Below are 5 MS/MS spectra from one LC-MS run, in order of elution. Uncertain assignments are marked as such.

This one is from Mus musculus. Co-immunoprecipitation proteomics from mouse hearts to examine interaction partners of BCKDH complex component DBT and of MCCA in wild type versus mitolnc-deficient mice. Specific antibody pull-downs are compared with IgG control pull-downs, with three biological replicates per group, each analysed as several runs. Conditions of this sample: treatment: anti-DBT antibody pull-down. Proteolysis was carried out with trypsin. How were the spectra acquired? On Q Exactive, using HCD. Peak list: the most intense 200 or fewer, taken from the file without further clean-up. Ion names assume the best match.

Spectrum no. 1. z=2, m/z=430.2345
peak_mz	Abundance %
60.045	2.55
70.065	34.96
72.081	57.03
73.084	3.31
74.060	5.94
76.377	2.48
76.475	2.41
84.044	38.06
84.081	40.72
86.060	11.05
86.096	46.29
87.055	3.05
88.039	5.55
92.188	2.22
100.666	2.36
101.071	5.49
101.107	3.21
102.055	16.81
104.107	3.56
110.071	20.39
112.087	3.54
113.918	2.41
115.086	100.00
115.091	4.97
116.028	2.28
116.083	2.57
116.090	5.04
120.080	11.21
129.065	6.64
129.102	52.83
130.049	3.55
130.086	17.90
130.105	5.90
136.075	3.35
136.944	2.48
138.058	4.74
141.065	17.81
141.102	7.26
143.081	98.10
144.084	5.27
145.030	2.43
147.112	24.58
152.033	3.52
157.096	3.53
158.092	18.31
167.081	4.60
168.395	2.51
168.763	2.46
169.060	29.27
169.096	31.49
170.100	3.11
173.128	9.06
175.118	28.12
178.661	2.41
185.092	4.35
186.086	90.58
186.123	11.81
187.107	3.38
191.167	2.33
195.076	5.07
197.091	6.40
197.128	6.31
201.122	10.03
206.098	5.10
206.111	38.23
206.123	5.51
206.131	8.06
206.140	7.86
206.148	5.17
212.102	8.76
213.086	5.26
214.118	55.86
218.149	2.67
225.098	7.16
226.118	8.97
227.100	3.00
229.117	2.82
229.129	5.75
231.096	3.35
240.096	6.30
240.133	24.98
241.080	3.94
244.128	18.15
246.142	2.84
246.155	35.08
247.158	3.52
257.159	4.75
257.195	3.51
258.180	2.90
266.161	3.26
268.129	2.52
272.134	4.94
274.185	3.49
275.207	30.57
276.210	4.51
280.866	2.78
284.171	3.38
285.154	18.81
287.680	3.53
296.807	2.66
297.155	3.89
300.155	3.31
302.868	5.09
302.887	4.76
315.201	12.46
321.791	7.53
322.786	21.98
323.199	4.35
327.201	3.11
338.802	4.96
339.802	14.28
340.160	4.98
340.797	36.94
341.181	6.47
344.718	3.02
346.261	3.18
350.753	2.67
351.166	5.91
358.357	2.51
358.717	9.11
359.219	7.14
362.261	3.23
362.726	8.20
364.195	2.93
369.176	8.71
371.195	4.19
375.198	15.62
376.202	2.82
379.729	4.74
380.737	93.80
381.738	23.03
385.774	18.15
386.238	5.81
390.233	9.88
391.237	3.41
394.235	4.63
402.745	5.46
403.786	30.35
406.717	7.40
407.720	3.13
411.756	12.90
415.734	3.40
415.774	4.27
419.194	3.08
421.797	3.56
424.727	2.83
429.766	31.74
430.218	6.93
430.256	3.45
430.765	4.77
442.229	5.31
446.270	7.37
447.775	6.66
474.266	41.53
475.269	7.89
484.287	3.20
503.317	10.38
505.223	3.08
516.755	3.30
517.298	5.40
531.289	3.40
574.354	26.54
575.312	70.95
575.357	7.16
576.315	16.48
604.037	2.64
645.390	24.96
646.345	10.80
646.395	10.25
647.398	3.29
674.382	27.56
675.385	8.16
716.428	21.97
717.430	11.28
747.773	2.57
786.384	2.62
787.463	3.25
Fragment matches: 175.118 (y1) | 246.155 (y2) | 375.198 (y3) | 474.266 (y4) | 575.312 (y5) | 674.382 (y6) | 186.086 (b2) | 285.154 (b3) | 229.129 (y2-NH3) | 169.060 (b2-NH3) | 268.129 (b3-NH3) | 369.176 (b4-NH3) | 158.092 (a2) | 257.159 (a3) | 300.155 (int VEA) | 72.081 (V immonium) | 74.060 (T immonium) | 84.044 (E-H2O immonium) | 87.055 (N immonium) | 102.055 (E immonium) | 112.087 (R-NH3 immonium) | 73.084 (V immonium isotope) | 247.158 (y2 isotope) | 376.202 (y3 isotope) | 475.269 (y4 isotope) | 576.315 (y5 isotope) | 675.385 (y6 isotope)
First choice: ANVTVEAR, probability 99%
Precursor mass error: -1.7 ppm
Intensity explained: 26%
Backbone bonds with an ion: 6 of 7
From protein: Titin (Ttn, A2ASS6)
Residues: 13531-13538
Observed mass: 858.454 Da
Order not fixed by the main ion series: A1-N2

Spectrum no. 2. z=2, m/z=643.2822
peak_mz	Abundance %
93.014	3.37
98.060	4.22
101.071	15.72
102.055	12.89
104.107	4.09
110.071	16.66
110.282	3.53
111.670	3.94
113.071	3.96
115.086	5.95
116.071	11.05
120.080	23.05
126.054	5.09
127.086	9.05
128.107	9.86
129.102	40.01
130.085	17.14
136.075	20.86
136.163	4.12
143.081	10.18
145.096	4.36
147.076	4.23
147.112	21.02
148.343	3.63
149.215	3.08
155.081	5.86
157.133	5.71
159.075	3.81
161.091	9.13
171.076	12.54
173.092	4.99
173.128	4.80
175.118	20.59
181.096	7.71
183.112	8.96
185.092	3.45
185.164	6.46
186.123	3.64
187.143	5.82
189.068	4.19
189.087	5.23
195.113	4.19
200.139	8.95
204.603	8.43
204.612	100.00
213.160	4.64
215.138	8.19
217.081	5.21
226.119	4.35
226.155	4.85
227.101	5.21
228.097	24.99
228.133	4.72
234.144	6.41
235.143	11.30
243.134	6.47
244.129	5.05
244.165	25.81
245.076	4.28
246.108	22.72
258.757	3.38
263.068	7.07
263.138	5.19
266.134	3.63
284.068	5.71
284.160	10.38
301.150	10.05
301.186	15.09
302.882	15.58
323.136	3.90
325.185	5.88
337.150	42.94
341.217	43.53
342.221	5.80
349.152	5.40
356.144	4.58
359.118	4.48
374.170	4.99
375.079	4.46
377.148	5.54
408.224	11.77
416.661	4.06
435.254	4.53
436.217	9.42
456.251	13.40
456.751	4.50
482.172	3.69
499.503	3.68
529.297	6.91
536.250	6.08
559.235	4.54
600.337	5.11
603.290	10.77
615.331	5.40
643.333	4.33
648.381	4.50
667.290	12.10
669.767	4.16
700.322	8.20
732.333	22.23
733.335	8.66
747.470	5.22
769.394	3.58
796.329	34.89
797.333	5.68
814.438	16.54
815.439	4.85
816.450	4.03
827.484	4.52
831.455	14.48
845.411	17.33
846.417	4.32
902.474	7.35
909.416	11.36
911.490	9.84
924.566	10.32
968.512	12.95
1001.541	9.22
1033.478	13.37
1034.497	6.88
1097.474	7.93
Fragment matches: 175.118 (y1) | 536.250 (y4) | 667.290 (y5) | 796.329 (y6) | 909.416 (y7) | 1097.474 (y9) | 189.087 (b2) | 246.108 (b3) | 377.148 (b4) | 603.290 (y5-CH4SO) | 732.333 (y6-CH4SO) | 845.411 (y7-CH4SO) | 1033.478 (y9-CH4SO) | 171.076 (b2-H2O) | 228.097 (b3-H2O) | 161.091 (a2) | 349.152 (a4) | 102.055 (E immonium) | 733.335 (y6-CH4SO isotope) | 797.333 (y6 isotope) | 846.417 (y7-CH4SO isotope)
First choice: STGMIEMVM(ox)DR, probability 95% or STGMIEM(ox)VMDR, probability 5%
Precursor mass error: -1.1 ppm
Intensity explained: 23%
Backbone bonds with an ion: 7 of 10
From protein: Myomesin 2 (Myom2, Q14BI5)
Residues: 1069-1079
Observed mass: 1284.550 Da
Order not fixed by the main ion series: S1-T2, V8-D10

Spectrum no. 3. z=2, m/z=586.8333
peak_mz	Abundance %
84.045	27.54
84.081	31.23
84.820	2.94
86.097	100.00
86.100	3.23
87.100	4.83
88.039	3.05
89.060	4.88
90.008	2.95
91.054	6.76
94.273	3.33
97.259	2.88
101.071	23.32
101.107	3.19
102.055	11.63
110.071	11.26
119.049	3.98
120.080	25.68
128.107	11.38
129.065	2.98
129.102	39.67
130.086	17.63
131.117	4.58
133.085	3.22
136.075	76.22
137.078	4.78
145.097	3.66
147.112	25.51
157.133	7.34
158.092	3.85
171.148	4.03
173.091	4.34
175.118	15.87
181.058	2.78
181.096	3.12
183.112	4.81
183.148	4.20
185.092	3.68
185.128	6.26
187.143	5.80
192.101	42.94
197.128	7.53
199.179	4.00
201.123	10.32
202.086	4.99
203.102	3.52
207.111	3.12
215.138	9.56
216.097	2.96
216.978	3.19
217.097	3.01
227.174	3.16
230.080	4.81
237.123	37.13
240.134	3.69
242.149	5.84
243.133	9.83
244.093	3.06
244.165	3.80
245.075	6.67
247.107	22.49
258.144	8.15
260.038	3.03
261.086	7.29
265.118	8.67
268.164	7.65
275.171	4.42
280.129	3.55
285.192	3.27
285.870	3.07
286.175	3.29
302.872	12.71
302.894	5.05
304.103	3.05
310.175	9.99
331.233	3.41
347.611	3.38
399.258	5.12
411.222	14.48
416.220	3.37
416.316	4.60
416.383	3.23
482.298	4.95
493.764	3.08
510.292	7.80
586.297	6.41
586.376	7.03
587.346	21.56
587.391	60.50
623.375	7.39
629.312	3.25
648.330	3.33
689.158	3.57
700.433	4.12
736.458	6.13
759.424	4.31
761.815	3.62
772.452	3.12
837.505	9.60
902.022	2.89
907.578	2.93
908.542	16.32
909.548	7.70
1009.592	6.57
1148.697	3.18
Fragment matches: 147.112 (y1) | 310.175 (y2) | 411.222 (y3) | 510.292 (y4) | 623.375 (y5) | 736.458 (y6) | 837.505 (y7) | 908.542 (y8) | 1009.592 (y9) | 265.118 (b2) | 129.102 (y1-H2O) | 130.086 (y1-NH3) | 247.107 (b2-H2O) | 237.123 (a2) | 268.164 (int ATL-H2O) | 286.175 (int ATL) | 399.258 (int ATLL) | 84.081 (K-NH3 immonium) | 86.097 (L/I immonium) | 101.107 (K immonium) | 136.075 (Y immonium) | 87.100 (L/I immonium isotope) | 137.078 (Y immonium isotope) | 909.548 (y8 isotope)
First choice: YTATLLVTYK, probability 99%
Precursor mass error: +2.7 ppm
Intensity explained: 45%
Backbone bonds with an ion: 9 of 9
Observed mass: 1171.652 Da
Order not fixed by the main ion series: none

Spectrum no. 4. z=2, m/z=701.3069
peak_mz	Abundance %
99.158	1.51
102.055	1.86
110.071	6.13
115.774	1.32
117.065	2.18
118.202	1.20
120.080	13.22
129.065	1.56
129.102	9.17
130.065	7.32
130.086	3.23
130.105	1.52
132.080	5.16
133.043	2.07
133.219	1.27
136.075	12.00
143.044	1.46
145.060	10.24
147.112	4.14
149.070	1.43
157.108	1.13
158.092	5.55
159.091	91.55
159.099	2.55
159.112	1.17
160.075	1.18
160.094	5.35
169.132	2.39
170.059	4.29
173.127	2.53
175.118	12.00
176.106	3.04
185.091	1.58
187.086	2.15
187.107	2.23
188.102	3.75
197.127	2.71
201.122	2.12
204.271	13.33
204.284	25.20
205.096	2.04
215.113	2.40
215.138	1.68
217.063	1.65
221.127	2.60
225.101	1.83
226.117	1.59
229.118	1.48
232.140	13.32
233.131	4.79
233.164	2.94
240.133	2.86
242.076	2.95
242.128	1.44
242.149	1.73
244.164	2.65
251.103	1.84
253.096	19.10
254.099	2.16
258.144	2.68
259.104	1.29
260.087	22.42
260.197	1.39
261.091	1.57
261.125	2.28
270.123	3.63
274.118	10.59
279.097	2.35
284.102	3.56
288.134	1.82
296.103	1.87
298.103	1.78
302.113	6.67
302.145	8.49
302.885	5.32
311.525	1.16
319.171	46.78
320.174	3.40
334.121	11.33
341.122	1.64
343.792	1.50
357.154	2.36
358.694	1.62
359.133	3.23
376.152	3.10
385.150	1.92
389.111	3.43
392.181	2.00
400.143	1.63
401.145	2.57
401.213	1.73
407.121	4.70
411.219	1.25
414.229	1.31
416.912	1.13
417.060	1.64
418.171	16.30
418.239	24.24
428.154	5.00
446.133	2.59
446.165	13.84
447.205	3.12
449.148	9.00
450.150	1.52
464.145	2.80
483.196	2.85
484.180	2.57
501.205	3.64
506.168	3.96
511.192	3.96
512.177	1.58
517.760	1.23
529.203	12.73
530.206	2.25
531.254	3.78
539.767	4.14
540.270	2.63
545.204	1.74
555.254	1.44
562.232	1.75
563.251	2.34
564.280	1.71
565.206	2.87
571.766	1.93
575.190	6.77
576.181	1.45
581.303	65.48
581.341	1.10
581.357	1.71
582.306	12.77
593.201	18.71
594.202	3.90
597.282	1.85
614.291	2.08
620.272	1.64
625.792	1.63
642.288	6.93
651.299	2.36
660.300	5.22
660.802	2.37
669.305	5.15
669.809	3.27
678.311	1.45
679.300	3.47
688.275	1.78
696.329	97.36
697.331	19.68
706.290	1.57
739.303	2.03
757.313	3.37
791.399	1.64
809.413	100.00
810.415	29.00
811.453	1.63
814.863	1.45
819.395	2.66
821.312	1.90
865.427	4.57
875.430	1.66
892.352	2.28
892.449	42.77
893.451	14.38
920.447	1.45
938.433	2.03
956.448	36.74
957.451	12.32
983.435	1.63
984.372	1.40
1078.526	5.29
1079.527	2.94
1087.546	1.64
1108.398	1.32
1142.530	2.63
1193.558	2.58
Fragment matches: 175.118 (y1) | 232.140 (y2) | 319.171 (y3) | 418.239 (y4) | 581.303 (y5) | 696.329 (y6) | 809.413 (y7) | 956.448 (y8) | 1142.530 (y9) | 571.766 (y9 2+) | 145.060 (b2) | 260.087 (b3) | 446.165 (b4) | 593.201 (b5) | 706.290 (b6) | 821.312 (b7) | 984.372 (b8) | 157.108 (y1-H2O) | 158.092 (y1-NH3) | 215.113 (y2-NH3) | 302.145 (y3-NH3) | 401.213 (y4-NH3) | 564.280 (y5-NH3) | 679.300 (y6-NH3) | 791.399 (y7-H2O) | 892.449 (y8-CH4SO) | 938.433 (y8-H2O) | 1078.526 (y9-CH4SO) | 539.767 (y9-CH4SO 2+) | 563.251 (y9-NH3 2+) | 1193.558 (y10-CH4SO) | 620.272 (y10-H2O 2+) | 242.076 (b3-H2O) | 428.154 (b4-H2O) | 529.203 (b5-CH4SO) | 575.190 (b5-H2O) | 642.288 (b6-CH4SO) | 688.275 (b6-H2O) | 757.313 (b7-CH4SO) | 117.065 (a2) | 418.171 (a4) | 565.206 (a5) | 669.305 (prec-CH4SO 2+) | 159.112 (int VS-CO) | 187.107 (int VS) | 201.122 (int ID-CO) | 229.118 (int ID) | 233.131 (int M(ox)I-CO) | 251.103 (int DY-CO) | 261.125 (int M(ox)I) | 274.118 (int DW-CO) | 279.097 (int DY) | 302.113 (int DW) | 334.121 (int WM(ox)) | 359.133 (int GDW) | 376.152 (int M(ox)ID) | 392.181 (int IDY) | 447.205 (int WM(ox)I) | 449.148 (int DWM(ox)) | 506.168 (int GDWM(ox)) | 562.232 (int DWM(ox)I) | 136.075 (Y immonium) | 159.091 (W immonium) | 261.091 (b3 isotope) | 320.174 (y3 isotope) | 450.150 (int DWM(ox) isotope) | 530.206 (b5-CH4SO isotope) | 540.270 (y9-CH4SO 2+ isotope) | 582.306 (y5 isotope) | 594.202 (b5 isotope) | 669.809 (prec-CH4SO 2+ isotope) | 697.331 (y6 isotope) | 810.415 (y7 isotope) | 893.451 (y8-CH4SO isotope) | 957.451 (y8 isotope) | 1079.527 (y9-CH4SO isotope)
First choice: SGDWM(ox)IDYVSGR, probability 99%
Precursor mass error: -2.7 ppm
Intensity explained: 75%
Backbone bonds with an ion: 10 of 11
From protein: Glycogen debranching enzyme (Agl, F8VPN4)
Residues: 962-973
Observed mass: 1400.599 Da
Order not fixed by the main ion series: S1-G2

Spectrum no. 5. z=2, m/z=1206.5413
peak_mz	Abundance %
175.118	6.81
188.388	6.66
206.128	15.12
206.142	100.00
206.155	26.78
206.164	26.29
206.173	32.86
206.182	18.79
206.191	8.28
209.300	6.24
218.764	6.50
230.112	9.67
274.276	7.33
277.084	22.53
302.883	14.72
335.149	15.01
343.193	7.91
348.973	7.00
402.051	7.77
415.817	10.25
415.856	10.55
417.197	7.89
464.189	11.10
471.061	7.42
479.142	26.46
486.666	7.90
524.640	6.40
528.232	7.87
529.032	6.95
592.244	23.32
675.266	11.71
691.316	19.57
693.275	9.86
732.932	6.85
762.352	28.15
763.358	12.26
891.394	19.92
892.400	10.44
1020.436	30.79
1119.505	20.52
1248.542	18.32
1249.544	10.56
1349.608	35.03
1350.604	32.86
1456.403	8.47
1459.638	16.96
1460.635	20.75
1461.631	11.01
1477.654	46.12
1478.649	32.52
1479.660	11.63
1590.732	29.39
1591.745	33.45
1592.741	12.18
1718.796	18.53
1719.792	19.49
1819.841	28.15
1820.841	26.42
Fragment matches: nothing assigned
First choice: no peptide assigned
Observed mass: 2411.068 Da